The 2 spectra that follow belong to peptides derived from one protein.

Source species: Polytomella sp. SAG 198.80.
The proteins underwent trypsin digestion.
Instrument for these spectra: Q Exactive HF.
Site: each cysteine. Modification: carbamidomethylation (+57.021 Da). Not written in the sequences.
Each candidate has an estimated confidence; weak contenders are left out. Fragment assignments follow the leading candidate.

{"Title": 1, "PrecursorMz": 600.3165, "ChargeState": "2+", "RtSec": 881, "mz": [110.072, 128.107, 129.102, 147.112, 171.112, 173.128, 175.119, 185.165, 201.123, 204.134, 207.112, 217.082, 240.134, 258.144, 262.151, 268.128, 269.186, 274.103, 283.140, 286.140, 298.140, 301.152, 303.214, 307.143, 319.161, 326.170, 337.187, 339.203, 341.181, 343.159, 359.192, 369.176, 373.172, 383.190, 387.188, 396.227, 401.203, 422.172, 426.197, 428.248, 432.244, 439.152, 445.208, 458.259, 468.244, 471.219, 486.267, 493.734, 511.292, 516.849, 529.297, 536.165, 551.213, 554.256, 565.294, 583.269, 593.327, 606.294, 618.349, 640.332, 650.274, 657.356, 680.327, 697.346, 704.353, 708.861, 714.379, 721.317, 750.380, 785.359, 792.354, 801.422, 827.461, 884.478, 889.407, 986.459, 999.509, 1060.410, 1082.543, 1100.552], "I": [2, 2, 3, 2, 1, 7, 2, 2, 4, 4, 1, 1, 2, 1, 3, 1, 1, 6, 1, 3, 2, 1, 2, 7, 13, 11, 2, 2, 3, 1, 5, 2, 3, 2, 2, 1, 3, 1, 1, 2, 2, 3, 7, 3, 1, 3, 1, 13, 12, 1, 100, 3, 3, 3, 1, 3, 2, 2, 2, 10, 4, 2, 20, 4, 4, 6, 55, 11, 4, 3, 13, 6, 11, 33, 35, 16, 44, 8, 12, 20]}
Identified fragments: {"y1": 147.112, "y2": 204.134, "y3": 319.161, "y4": 432.244, "y5": 529.297, "y6": 657.356, "y7": 714.379, "y8": 827.461, "y9": 884.478, "y10": 999.509, "y11": 1100.552, "b2": 201.123, "b4": 373.172, "y1-H2O": 129.102, "y3-H2O": 301.152, "y5-H2O": 511.292, "y6-NH3": 640.332, "y7-NH3": 697.346, "y11-H2O": 1082.543, "b3-H2O": 298.140, "b5-H2O": 468.244, "b8-H2O": 750.380, "a2": 173.128, "int(GL)": 171.112, "int(TD)": 217.082, "int(TDG)": 274.103, "int(GQP)": 283.140, "int(DGL)": 286.140, "int(PID)": 326.170, "int(QPI)": 339.203, "int(DGLG)": 343.159, "int(PIDG)": 383.190, "int(TDGL)": 387.188, "int(LGQP)": 396.227}
Best candidate: VTDGLGQPIDGK - 99%

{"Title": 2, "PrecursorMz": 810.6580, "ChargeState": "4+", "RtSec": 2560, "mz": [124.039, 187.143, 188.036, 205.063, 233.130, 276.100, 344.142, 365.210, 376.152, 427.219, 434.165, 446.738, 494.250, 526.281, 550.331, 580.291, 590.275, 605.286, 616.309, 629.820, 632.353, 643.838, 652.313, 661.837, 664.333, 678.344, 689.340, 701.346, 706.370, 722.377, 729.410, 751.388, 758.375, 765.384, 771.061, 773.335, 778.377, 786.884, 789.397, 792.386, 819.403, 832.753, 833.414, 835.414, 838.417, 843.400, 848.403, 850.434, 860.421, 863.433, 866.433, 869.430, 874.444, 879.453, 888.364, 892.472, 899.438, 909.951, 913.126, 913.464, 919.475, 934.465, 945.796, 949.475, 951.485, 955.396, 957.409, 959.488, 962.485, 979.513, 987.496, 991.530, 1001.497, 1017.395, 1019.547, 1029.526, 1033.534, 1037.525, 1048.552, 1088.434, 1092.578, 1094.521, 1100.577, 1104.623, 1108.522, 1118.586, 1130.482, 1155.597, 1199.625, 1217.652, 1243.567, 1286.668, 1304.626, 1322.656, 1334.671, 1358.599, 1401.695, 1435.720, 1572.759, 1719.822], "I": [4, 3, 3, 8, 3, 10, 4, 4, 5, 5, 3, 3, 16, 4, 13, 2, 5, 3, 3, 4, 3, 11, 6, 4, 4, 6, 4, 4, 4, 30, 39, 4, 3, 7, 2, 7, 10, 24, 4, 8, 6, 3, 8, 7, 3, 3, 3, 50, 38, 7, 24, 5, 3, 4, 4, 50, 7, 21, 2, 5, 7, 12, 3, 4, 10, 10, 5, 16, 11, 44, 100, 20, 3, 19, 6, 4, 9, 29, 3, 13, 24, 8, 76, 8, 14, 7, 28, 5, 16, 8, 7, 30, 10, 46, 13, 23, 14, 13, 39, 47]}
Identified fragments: {"y4": 550.331, "y6": 722.377, "y7": 850.434, "y8": 987.496, "y8++": 494.250, "y9": 1100.577, "y11": 1286.668, "y11++": 643.838, "y12": 1401.695, "y12++": 701.346, "y13++": 758.375, "y14": 1572.759, "y14++": 786.884, "y15": 1719.822, "y15++": 860.421, "y16++": 909.951, "y17++": 959.488, "y19++": 1037.525, "y21++": 1155.597, "y23+++": 832.753, "y25+++": 913.126, "b2": 205.063, "b3": 276.100, "b6": 616.309, "b13": 1322.656, "y7-NH3": 833.414, "y14-NH3++": 778.377, "b9-CH4SO": 866.433, "b13-H2O": 1304.626, "int(FGND)": 434.165, "y25+++ 13C": 913.464}
Best candidate: GM(ox)ALNLQADHVGVVVFGNDSVIHQGDLVYR - 99%

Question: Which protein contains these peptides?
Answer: ATP synthase subunit alpha (PPAR00522_LOCUS16928, A0A7S0V9Y1, Polytomella parva).

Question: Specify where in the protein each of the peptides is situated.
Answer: GMALNLQADHVGVVVFGNDSVIHQGDLVYR (117-146), VTDGLGQPIDGK (163-174).

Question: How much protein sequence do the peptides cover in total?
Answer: Coverage = 42/562 residues = 7%.